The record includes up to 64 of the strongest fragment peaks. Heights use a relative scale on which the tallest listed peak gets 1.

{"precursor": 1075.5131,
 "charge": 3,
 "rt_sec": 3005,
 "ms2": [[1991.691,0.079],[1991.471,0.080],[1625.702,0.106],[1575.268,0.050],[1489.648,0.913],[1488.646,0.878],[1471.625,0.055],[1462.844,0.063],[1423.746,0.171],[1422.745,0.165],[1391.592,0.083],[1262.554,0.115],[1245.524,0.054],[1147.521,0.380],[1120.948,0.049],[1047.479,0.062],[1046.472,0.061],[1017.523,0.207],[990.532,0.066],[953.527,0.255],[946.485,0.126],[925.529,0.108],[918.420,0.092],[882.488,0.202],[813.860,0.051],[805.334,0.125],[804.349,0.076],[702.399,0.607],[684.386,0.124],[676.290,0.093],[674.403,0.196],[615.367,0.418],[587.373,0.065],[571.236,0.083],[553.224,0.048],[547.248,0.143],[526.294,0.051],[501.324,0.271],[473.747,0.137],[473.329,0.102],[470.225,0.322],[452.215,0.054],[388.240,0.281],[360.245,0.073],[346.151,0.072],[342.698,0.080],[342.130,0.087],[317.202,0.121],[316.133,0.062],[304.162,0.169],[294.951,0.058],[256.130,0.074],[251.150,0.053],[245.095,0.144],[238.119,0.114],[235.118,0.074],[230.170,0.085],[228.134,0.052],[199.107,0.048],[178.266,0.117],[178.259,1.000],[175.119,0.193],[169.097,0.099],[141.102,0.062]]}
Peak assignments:
141.10 → internal AP-28
169.10 → internal AP
175.12 → y_1
228.13 → internal IN
230.17 → tag ion
235.12 → internal HP
238.12 → internal PAS-18
245.10 → internal PM[Oxidation]
251.15 → internal IH
256.13 → internal PAS
304.16 → y_2
316.13 → internal PM[Oxidation]A
317.20 → b_1
342.13 → internal PED
360.25 → a_2
388.24 → b_2
470.23 → internal PASVD
473.33 → a_3
501.32 → b_3
547.25 → y_4
571.24 → internal PEDTQ
587.37 → a_4
615.37 → b_4
674.40 → a_5
676.29 → y_5
684.39 → b_5-18
702.40 → b_5
804.35 → y_13-18(2+)
805.33 → y_6
882.49 → b_7-64
918.42 → y_7
946.49 → b_7
953.53 → b_8-64
1017.52 → b_8
1046.47 → y_8
1047.48 → y_8+i
1147.52 → y_9
1245.52 → y_10-17
1262.55 → y_10
1391.59 → y_11
1422.75 → b_13-64
1423.75 → b_13-64+i
1471.63 → y_12-17
1488.65 → y_12
1489.65 → y_12+i
1625.70 → y_13
Top candidate: [TMT6plex]-SAINSPM[Oxidation]APASVDIHPEDTQLEENEER
Confidence: 0.99
Bonds covered: 19 of 26
From protein: Beta-parvin isoform X2 (Parvb, A0A9J7JBU9)
Residues: 48-74
Organism: Cricetulus griseus

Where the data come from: The specimen is from Cricetulus griseus. Conditions of this sample: tmt channels: CHO-K1-IgG cells, CHL-YN-IgG cells, lung tissue (triplicates); fraction: 23. The enzyme used for digestion was trypsin. For these measurements the instrument was Orbitrap Fusion Lumos and fragmentation was done by HCD.